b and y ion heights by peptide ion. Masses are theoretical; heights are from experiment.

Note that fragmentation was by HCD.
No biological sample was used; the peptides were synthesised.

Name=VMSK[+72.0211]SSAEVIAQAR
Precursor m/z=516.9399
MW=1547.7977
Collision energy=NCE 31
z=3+
mass_to_charge=175.119, abundance=24, ion=y1
mass_to_charge=223.130, abundance=1, ion=y4++
mass_to_charge=231.116, abundance=5, ion=b2
mass_to_charge=246.156, abundance=10, ion=y2
mass_to_charge=259.636, abundance=1, ion=b4++
mass_to_charge=279.672, abundance=3, ion=y5++
mass_to_charge=303.152, abundance=1, ion=b5++
mass_to_charge=329.206, abundance=4, ion=y6++
mass_to_charge=374.215, abundance=24, ion=y3
mass_to_charge=445.252, abundance=100, ion=y4
mass_to_charge=446.708, abundance=2, ion=b8++
mass_to_charge=496.242, abundance=1, ion=b9++
mass_to_charge=518.264, abundance=4, ion=b4
mass_to_charge=558.336, abundance=70, ion=y5
mass_to_charge=588.302, abundance=1, ion=b11++
mass_to_charge=605.296, abundance=2, ion=b5
mass_to_charge=616.336, abundance=1, ion=y11++
mass_to_charge=657.404, abundance=19, ion=y6
mass_to_charge=692.328, abundance=2, ion=b6
mass_to_charge=763.365, abundance=6, ion=b7
mass_to_charge=786.447, abundance=8, ion=y7
mass_to_charge=857.484, abundance=1, ion=y8
mass_to_charge=892.408, abundance=12, ion=b8
mass_to_charge=944.516, abundance=2, ion=y9
mass_to_charge=991.477, abundance=6, ion=b9
mass_to_charge=1031.548, abundance=6, ion=y10
mass_to_charge=1231.664, abundance=1, ion=y11
END

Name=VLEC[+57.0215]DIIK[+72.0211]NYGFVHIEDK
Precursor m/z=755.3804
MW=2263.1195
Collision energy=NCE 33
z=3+
mass_to_charge=147.113, abundance=31, ion=y1
mass_to_charge=213.160, abundance=89, ion=b2
mass_to_charge=262.140, abundance=36, ion=y2
mass_to_charge=342.202, abundance=28, ion=b3
mass_to_charge=391.182, abundance=31, ion=y3
mass_to_charge=472.745, abundance=6, ion=y8++
mass_to_charge=504.266, abundance=27, ion=y4
mass_to_charge=611.299, abundance=9, ion=y10++
mass_to_charge=641.325, abundance=78, ion=y5
mass_to_charge=711.357, abundance=21, ion=y11++
mass_to_charge=740.394, abundance=33, ion=y6
mass_to_charge=767.899, abundance=20, ion=y12++
mass_to_charge=824.441, abundance=9, ion=y13++
mass_to_charge=881.954, abundance=7, ion=y14++
mass_to_charge=887.462, abundance=13, ion=y7
mass_to_charge=944.484, abundance=98, ion=y8
mass_to_charge=1043.544, abundance=14, ion=b8
mass_to_charge=1107.547, abundance=49, ion=y9
mass_to_charge=1221.590, abundance=100, ion=y10
mass_to_charge=1421.706, abundance=63, ion=y11
mass_to_charge=1534.790, abundance=31, ion=y12
mass_to_charge=1762.901, abundance=8, ion=y14
END

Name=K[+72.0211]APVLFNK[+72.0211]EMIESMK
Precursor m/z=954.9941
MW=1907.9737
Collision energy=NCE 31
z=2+
mass_to_charge=147.113, abundance=61, ion=y1
mass_to_charge=272.160, abundance=100, ion=b2
mass_to_charge=278.153, abundance=15, ion=y2
mass_to_charge=365.185, abundance=56, ion=y3
mass_to_charge=369.213, abundance=21, ion=b3
mass_to_charge=468.282, abundance=31, ion=b4
mass_to_charge=494.228, abundance=37, ion=y4
mass_to_charge=581.366, abundance=10, ion=b5
mass_to_charge=607.312, abundance=32, ion=y5
mass_to_charge=728.434, abundance=19, ion=b6
mass_to_charge=738.352, abundance=66, ion=y6
mass_to_charge=816.421, abundance=5, ion=b13++
mass_to_charge=819.417, abundance=45, ion=y13++
mass_to_charge=867.395, abundance=25, ion=y7
mass_to_charge=1042.593, abundance=2, ion=b8
mass_to_charge=1067.511, abundance=16, ion=y8
mass_to_charge=1181.554, abundance=62, ion=y9
mass_to_charge=1328.622, abundance=62, ion=y10
mass_to_charge=1441.707, abundance=37, ion=y11
mass_to_charge=1540.775, abundance=12, ion=y12
mass_to_charge=1637.828, abundance=29, ion=y13
END

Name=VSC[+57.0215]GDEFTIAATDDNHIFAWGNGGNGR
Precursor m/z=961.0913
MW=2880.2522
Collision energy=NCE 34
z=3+
mass_to_charge=175.119, abundance=100, ion=y1
mass_to_charge=187.108, abundance=12, ion=b2
mass_to_charge=460.226, abundance=11, ion=y5
mass_to_charge=631.291, abundance=46, ion=y7
mass_to_charge=817.370, abundance=41, ion=y8
mass_to_charge=888.407, abundance=41, ion=y9
mass_to_charge=1035.475, abundance=78, ion=y10
mass_to_charge=1148.560, abundance=29, ion=y11
mass_to_charge=1285.619, abundance=16, ion=y12
END

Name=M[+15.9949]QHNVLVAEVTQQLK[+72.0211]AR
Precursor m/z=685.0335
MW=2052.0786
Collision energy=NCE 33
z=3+
mass_to_charge=175.119, abundance=50, ion=y1
mass_to_charge=246.156, abundance=32, ion=y2
mass_to_charge=313.639, abundance=8, ion=b5++
mass_to_charge=370.181, abundance=19, ion=b6++
mass_to_charge=413.160, abundance=6, ion=b3
mass_to_charge=419.716, abundance=22, ion=b7++
mass_to_charge=446.272, abundance=48, ion=y3
mass_to_charge=455.234, abundance=17, ion=b8++
mass_to_charge=458.764, abundance=4, ion=y7++
mass_to_charge=519.755, abundance=14, ion=b9++
mass_to_charge=527.203, abundance=12, ion=b4
mass_to_charge=559.356, abundance=62, ion=y4
mass_to_charge=569.290, abundance=3, ion=b10++
mass_to_charge=608.338, abundance=6, ion=y10++
mass_to_charge=619.814, abundance=5, ion=b11++
mass_to_charge=626.271, abundance=38, ion=b5
mass_to_charge=687.415, abundance=74, ion=y5
mass_to_charge=739.356, abundance=59, ion=b6
mass_to_charge=815.473, abundance=58, ion=y6
mass_to_charge=838.424, abundance=49, ion=b7
mass_to_charge=909.461, abundance=34, ion=b8
mass_to_charge=916.521, abundance=100, ion=y7
mass_to_charge=1015.589, abundance=27, ion=y8
mass_to_charge=1038.504, abundance=50, ion=b9
mass_to_charge=1137.572, abundance=10, ion=b10
mass_to_charge=1144.632, abundance=12, ion=y9
mass_to_charge=1215.669, abundance=21, ion=y10
mass_to_charge=1314.738, abundance=2, ion=y11
END

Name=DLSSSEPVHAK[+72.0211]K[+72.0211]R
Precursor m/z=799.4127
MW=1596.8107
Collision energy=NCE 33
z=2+
mass_to_charge=175.119, abundance=22, ion=y1
mass_to_charge=229.118, abundance=22, ion=b2
mass_to_charge=316.150, abundance=8, ion=b3
mass_to_charge=375.235, abundance=5, ion=y2
mass_to_charge=490.288, abundance=32, ion=y7++
mass_to_charge=575.351, abundance=12, ion=y3
mass_to_charge=598.325, abundance=4, ion=y9++
mass_to_charge=641.841, abundance=9, ion=y10++
mass_to_charge=646.388, abundance=26, ion=y4
mass_to_charge=685.357, abundance=15, ion=y11++
mass_to_charge=741.899, abundance=5, ion=y12++
mass_to_charge=783.447, abundance=29, ion=y5
mass_to_charge=882.516, abundance=8, ion=y6
mass_to_charge=952.437, abundance=4, ion=b9
mass_to_charge=979.568, abundance=100, ion=y7
mass_to_charge=1108.611, abundance=13, ion=y8
mass_to_charge=1195.643, abundance=14, ion=y9
mass_to_charge=1282.675, abundance=12, ion=y10
mass_to_charge=1369.707, abundance=9, ion=y11
END